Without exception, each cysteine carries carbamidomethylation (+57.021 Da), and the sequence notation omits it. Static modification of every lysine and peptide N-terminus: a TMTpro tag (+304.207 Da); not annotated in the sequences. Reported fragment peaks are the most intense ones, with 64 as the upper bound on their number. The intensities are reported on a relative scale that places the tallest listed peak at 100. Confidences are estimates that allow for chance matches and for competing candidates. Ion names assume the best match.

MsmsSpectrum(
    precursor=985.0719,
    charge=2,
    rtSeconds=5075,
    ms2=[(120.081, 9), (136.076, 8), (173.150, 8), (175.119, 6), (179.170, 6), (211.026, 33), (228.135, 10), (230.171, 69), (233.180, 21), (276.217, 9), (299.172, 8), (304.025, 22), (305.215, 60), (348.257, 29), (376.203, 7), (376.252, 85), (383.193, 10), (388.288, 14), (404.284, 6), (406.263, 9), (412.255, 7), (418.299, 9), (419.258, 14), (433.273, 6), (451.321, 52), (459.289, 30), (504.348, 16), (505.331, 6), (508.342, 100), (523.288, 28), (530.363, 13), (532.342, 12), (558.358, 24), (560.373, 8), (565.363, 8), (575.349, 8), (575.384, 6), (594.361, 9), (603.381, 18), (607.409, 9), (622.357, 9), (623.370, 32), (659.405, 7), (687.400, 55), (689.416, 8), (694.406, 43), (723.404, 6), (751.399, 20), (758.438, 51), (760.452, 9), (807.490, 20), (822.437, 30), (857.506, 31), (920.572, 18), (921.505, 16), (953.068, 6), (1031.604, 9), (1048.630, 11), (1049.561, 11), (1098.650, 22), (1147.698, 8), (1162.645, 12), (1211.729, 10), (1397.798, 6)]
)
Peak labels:
y1 +K: 451.321
y2 +G: 508.342
y3 +D: 623.370
y4 +A: 694.406
y5 +I: 807.490
y6 +L: 920.572
y7 +Q: 1048.630
y8 +V: 1147.698
b1 +A: 376.252
b2 +M(+15.99): 523.288
b3 +V: 622.357
b4 +E: 751.399
b5 +A: 822.437
b6 +V: 921.505
b7 +Q: 1049.561
b8 +L: 1162.645
y7-NH3: 1031.604
b2-CH4SO: 459.289
b3-CH4SO: 558.358
b4-CH4SO: 687.400
b5-CH4SO: 758.438
b6-CH4SO: 857.506
b8-CH4SO: 1098.650
b9-CH4SO: 1211.729
b11-CH4SO: 1397.798
a1: 348.257
a3: 594.361
a4: 723.404
prec-CH4SO²⁺: 953.068
int(VQ): 228.135
int(AVQ): 299.172
int(AVQL): 412.255
cleaved tag: 305.215
Candidates: {"AM(+15.99)VEAVQLIADGK": "99%"}
Molecular formula: C74[13C]14H151N17[15N]4O26S | Calculated monoisotopic mass: 1968.1211 Da | Precursor mass error: +4.1 ppm | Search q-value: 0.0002 | Measured neutral mass: 1968.129 Da

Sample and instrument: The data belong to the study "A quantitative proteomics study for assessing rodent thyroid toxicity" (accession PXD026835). The material is from Rattus norvegicus. Experimental condition: strain: Wistar (RjHan:WI), male; material: liver; fraction: 1. The sample was digested using trypsin. Data were collected with HCD fragmentation on Q Exactive HF.